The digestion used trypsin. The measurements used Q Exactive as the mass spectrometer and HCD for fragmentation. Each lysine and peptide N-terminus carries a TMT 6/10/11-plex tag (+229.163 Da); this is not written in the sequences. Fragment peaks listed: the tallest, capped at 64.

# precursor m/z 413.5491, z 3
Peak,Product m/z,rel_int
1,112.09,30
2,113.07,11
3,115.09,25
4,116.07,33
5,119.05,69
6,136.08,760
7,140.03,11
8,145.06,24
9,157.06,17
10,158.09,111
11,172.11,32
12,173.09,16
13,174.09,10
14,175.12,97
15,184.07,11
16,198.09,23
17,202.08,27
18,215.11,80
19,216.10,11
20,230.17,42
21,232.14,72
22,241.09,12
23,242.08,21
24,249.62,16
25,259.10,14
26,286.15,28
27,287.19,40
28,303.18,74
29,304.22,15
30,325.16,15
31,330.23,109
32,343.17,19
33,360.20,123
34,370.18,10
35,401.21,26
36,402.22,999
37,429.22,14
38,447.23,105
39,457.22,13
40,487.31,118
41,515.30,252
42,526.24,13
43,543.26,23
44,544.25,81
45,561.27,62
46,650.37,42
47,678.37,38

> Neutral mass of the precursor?
M = (m/z − 1.00728) × 3 = 1237.625 Da.

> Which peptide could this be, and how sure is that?
GDLYNSGAGR - 0.99

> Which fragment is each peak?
{"175.12": "y1", "232.14": "y2", "303.18": "y3", "360.20": "y4", "447.23": "y5", "561.27": "y6", "287.19": "b1", "402.22": "b2", "515.30": "b3", "678.37": "b4", "158.09": "y1-NH3", "215.11": "y2-NH3", "286.15": "y3-NH3", "343.17": "y4-NH3", "429.22": "y5-H2O", "543.26": "y6-H2O", "544.25": "y6-NH3", "487.31": "a3", "650.37": "a4", "145.06": "int. SG", "174.09": "int. NS-CO", "184.07": "int. NS-H2O", "198.09": "int. SGA-H2O", "202.08": "int. NS", "216.10": "int. SGA", "241.09": "int. NSG-H2O", "259.10": "int. NSG", "112.09": "immonium R-NH3", "136.08": "immonium Y", "230.17": "intact tag"}

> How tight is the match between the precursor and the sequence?
The calculated value is m/z 413.5491, and the resulting error is +0.1 ppm.

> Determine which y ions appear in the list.
y1, y2, y3, y4, y5 and y6.